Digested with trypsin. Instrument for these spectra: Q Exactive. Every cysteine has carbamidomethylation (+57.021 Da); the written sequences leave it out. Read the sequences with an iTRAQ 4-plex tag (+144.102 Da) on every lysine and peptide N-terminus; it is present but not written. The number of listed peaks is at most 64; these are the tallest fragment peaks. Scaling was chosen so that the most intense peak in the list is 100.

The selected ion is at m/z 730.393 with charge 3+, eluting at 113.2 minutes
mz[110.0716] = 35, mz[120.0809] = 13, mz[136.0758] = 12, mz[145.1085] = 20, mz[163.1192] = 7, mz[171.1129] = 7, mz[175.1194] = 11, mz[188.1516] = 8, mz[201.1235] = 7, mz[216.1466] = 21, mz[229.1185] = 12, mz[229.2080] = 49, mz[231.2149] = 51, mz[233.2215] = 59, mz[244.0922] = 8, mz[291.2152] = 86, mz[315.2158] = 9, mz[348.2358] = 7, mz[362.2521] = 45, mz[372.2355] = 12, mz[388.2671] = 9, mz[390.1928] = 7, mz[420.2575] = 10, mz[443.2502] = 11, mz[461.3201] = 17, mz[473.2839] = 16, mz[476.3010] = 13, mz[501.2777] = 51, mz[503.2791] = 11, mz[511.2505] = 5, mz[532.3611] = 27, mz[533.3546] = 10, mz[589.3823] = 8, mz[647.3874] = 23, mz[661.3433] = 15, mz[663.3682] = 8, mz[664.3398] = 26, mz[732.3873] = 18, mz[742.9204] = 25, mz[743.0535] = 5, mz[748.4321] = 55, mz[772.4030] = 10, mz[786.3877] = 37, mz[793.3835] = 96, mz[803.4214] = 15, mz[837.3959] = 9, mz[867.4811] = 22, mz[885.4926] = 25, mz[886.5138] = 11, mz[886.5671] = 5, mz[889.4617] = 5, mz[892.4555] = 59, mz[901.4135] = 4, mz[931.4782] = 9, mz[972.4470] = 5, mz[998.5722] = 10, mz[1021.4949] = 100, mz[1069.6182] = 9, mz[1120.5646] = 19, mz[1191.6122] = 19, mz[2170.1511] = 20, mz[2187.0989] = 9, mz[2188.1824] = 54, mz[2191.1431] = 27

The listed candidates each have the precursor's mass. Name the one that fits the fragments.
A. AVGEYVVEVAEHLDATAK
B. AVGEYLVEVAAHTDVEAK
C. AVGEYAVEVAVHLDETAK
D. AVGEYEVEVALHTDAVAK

D: AVGEYEVEVALHTDAVAK. Matching b and y ions: 7 for A, 7 for B, 7 for C and 20 for D.

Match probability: 99%
Ion assignments:
291.2152 → y1
362.2521 → y2
461.3201 → y3
532.3611 → y4
647.3874 → y5
748.4321 → y6
885.4926 → y7
443.2502 → y7^2
998.5722 → y8
1069.6182 → y9
216.1466 → b1
315.2158 → b2
372.2355 → b3
501.2777 → b4
664.3398 → b5
793.3835 → b6
892.4555 → b7
1021.4949 → b8
1120.5646 → b9
1191.6122 → b10
867.4811 → y7-18
188.1516 → a1
473.2839 → a4
171.1129 → int VA
201.1235 → int EV-28
229.1185 → int EV
110.0716 → imm. H
136.0758 → imm. Y
145.1085 → cleaved tag
Probable co-eluting peptide: NMITGAAQMDGAILVCSAADGPMPQTR, 4+, precursor 730.85. Ions: y1 175.1194, b2 390.1928, b3 503.2791, b5 661.3433, b6 732.3873, y7 786.3877, b7 803.4214, b8 931.4782